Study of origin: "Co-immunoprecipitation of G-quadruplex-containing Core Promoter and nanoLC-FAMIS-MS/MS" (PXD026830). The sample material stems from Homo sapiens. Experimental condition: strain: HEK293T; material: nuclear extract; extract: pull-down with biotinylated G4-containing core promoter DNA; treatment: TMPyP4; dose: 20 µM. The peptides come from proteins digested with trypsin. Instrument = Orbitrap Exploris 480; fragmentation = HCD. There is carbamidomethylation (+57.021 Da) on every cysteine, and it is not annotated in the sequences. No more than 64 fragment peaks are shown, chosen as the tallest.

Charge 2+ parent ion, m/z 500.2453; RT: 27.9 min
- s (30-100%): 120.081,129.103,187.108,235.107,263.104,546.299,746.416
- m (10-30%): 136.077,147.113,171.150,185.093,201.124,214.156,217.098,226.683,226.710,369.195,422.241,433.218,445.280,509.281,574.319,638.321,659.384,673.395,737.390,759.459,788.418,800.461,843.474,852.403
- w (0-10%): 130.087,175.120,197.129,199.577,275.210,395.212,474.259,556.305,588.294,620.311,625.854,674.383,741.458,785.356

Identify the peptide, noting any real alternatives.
{"FDVESM[+15.9949]KK": "99%"}

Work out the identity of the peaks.
147.113 → y(1) +K
275.210 → y(2) +K
422.241 → y(3) +M[+15.9949]
509.281 → y(4) +S
638.321 → y(5) +E
737.390 → y(6) +V
369.195 → y(6)^2+
852.403 → y(7) +D
263.104 → b(2) +FD
129.103 → y(1)-18
130.087 → y(1)-17
445.280 → y(4)-64
574.319 → y(5)-64
620.311 → y(5)-18
673.395 → y(6)-64
788.418 → y(7)-64
235.107 → a(2)
120.081 → Imm-F

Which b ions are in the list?
b2.